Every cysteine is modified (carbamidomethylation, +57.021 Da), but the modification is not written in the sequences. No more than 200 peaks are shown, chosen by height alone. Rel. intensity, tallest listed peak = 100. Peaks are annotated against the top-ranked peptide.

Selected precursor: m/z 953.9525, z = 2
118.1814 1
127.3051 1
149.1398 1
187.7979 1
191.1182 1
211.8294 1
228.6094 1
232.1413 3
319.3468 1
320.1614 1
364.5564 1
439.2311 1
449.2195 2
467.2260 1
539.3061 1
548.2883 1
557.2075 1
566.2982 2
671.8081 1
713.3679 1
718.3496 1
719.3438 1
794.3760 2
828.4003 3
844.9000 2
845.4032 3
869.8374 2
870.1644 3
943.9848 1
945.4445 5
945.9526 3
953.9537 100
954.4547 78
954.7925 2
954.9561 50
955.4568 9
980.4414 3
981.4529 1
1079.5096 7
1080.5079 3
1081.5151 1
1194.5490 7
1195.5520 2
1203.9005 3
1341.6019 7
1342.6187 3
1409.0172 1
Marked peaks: 232.1413 is y2 +GR | 718.3496 is y6 | 980.4414 is y8 +FD | 1079.5096 is y9 +V | 1194.5490 is y10 +N(deam) | 1341.6019 is y11 +F | 794.3760 is y13^2 +FV | 844.9000 is y14^2 +T | 320.1614 is b3 +FAT | 467.2260 is b4 +F | 566.2982 is b5 +V | 713.3679 is b6 +F | 828.4003 is b7 +N(deam) | 449.2195 is b4-H2O | 548.2883 is b5-H2O | 191.1182 is a2 | 439.2311 is a4 | 945.4445 is prec-NH3^2 | 953.9537 is prec^2 | 845.4032 is y14^2 M+1 | 945.9526 is prec-NH3^2 M+1 | 954.4547 is prec^2 M+1 | 954.9561 is prec^2 M+2 | 955.4568 is prec^2 M+3 | 981.4529 is y8 M+1 | 1080.5079 is y9 M+1 | 1081.5151 is y9 M+2 | 1195.5520 is y10 M+1
Rank 1: FATFVFN(deam)VFDENKDGR
Estimated confidence: firm
Mods: deamidation on N7
Molecular formula: C88H123N21O27
Error: +0.4 ppm
Explained intensity: 93%
Observed mass: 1905.890 Da

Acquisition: Sample origin: Homo sapiens. Enzyme: trypsin. The peptide ions were fragmented by HCD.